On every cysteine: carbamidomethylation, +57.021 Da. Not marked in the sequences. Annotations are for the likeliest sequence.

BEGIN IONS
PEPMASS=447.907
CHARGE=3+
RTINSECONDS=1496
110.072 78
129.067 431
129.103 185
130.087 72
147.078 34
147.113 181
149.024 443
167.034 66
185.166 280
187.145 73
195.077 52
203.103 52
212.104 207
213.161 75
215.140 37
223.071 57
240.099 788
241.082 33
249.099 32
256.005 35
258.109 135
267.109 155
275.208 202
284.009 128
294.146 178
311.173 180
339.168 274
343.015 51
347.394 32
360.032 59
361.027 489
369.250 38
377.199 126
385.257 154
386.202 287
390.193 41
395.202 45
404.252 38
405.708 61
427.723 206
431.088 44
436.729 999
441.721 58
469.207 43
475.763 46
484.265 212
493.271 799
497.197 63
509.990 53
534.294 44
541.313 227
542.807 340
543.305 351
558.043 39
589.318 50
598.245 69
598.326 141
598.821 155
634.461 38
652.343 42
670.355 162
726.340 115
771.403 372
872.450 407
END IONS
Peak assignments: H immonium 110.072 | y_1-H2O 129.103 | y_1-NH3 130.087 | y_1 147.113 | int(VL-CO) 185.166 | int(LT-CO) 187.145 | int(TT) 203.103 | int(VL) 213.161 | int(LT) 215.140 | b_2-H2O 240.099 | b_2-NH3 241.082 | int(EH-H2O) 249.099 | b_2 258.109 | int(EH) 267.109 | y_2 275.208 | b_3-H2O 339.168 | y_6-H2O++ 377.199 | y_6++ 386.202 | y_3 404.252 | y_7-H2O++ 427.723 | y_7++ 436.729 | int(TTEH) 469.207 | y_8-H2O++ 484.265 | y_8++ 493.271 | y_9-NH3++ 534.294 | y_4 541.313 | y_9++ 542.807 | y_9++ isotope 543.305 | y_10-NH3++ 598.326 | y_5-H2O 652.343 | y_5 670.355 | y_6 771.403 | y_7 872.450
Best candidate: EQVLTTEHEKK
Confidence: 99%
Mods: none
Bond coverage: 9 of 10
From protein: Probable splicing factor YJU2B (YJU2B, P13994)
Residues: 128-138

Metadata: Source species: Homo sapiens. Fragmentation was carried out by HCD.